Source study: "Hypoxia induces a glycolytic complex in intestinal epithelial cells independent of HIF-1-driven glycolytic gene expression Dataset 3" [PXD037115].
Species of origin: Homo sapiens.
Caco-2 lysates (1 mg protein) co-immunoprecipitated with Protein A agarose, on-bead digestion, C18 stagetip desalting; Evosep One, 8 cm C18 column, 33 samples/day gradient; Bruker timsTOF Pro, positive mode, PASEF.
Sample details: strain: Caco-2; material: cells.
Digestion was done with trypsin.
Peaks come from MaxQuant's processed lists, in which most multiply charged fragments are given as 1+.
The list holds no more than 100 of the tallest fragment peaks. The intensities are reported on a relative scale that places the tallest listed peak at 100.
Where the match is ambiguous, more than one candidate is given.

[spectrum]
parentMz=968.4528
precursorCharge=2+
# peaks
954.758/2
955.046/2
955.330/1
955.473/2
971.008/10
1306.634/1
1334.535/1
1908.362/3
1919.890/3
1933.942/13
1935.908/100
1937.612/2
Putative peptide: unassigned